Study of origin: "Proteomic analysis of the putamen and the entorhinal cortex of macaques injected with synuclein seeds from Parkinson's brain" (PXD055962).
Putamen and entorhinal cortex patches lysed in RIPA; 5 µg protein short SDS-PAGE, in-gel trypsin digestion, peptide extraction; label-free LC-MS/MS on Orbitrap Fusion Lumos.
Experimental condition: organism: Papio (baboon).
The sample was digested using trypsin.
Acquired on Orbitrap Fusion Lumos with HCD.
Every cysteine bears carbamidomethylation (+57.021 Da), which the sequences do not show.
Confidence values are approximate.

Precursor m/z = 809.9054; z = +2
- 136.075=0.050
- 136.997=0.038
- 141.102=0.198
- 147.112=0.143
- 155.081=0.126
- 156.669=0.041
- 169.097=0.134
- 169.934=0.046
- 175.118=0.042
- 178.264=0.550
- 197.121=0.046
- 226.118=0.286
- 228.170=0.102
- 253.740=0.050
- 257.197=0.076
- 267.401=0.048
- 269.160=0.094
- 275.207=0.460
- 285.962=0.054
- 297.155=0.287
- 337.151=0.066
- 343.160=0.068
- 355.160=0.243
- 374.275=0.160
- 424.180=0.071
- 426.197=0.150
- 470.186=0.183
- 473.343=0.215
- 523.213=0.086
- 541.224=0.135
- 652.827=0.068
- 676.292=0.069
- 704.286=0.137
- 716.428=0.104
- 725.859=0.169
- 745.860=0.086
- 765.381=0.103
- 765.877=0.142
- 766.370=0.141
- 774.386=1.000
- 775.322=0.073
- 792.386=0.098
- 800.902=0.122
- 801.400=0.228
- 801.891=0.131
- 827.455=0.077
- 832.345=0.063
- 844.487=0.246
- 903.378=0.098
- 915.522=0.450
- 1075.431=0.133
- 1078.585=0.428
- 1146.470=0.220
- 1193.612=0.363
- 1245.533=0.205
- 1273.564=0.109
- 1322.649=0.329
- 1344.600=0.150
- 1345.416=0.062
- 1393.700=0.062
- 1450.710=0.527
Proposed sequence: APGAEDYAQQDVVKK
P(correct): 0.99
Next best: none in contention
Mods: none
Mass error: -2.2 ppm
Share of listed intensity explained: 82%
Bonds covered: 13 of 14
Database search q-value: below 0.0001
Protein: 2',3'-cyclic-nucleotide 3'-phosphodiesterase (CNP, A0A096P5R1)
Residues: 262-276
Residues whose order the peaks leave open: Q10-D11
Peak annotations: 136.08: immonium Y, 141.10: a2, 147.11: y1, 155.08: internal PG, 169.10: b2, 226.12: b3, 228.17: internal VK, 257.20: y2-H2O, 269.16: a4, 275.21: y2, 297.16: b4, 343.16: internal QDV, 355.16: internal PGAE, 374.28: y3, 426.20: b5, 470.19: internal PGAED, 473.34: y4, 523.21: b6-H2O, 541.22: b6, 652.83: y11-H2O++, 676.29: a7, 704.29: b7, 716.43: y6, 725.86: y13++, 765.38: y14-H2O++, 765.88: y14-NH3++, 774.39: y14++, 775.32: b8, 800.90: precursor-H2O++, 801.40: precursor-H2O++ iso1, 827.46: y7-NH3, 844.49: y7, 903.38: b9, 915.52: y8, 1078.59: y9, 1146.47: b11, 1193.61: y10, 1245.53: b12, 1322.65: y11, 1344.60: b13, 1393.70: y12, 1450.71: y13